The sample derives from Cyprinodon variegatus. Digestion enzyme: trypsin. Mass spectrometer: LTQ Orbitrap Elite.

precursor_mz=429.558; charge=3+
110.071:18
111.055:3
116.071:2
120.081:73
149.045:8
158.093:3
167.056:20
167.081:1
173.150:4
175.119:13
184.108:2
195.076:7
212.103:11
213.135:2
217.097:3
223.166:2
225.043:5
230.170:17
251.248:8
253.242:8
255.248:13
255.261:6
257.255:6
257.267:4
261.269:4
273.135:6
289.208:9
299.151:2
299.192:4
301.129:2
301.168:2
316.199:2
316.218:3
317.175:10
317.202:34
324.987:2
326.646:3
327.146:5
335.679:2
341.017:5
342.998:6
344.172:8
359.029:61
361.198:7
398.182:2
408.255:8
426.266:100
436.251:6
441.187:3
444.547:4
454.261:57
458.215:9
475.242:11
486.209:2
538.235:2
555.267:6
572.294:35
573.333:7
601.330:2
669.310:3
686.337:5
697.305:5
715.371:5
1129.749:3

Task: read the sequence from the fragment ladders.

The 3+ precursor at m/z 429.558 corresponds to a neutral mass of 1285.652 Da.

Starting from water plus a proton (19.018), the y series reads from the C-terminus:
y1 175.119: +156.101 = R
y2 361.198: +186.079 = W
y3 475.242: +114.044 = N
y4 572.294: +97.052 = P
y5 686.337: +114.043 = N
Step from the final y ion to the whole peptide (MH+): 600.32 = a gap, left open

From a start of one proton (1.007), the b ions read from the N-terminal end:
b1 317.202: +316.195 = S with the terminal +229.16
b2 454.261: +137.059 = H
b3 601.330: +147.069 = F
b4 715.371: +114.041 = N

For the matched peptide, [TMT6plex]-SHFNPNWR, the calculated mass is 1285.652 Da.

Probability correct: 0.99
Peak assignments: imm. H = 110.071, imm. F = 120.081, y1-NH3+ = 158.093, y1+ = 175.119, internal-NP-CO = 184.108, internal-NP = 212.103, whole tag = 230.170, internal-NW-CO = 273.135, a1+ = 289.208, internal-NW = 301.129, b3++ = 301.168, b1+ = 317.202, y2-NH3+ = 344.172, y2+ = 361.198, internal-PNW = 398.182, a2+ = 426.266, b2-H2O+ = 436.251, b2+ = 454.261, y3-NH3+ = 458.215, y3+ = 475.242, y4-NH3+ = 555.267, y4+ = 572.294, a3+ = 573.333, b3+ = 601.330, y5-NH3+ = 669.310, y5+ = 686.337, b4+ = 715.371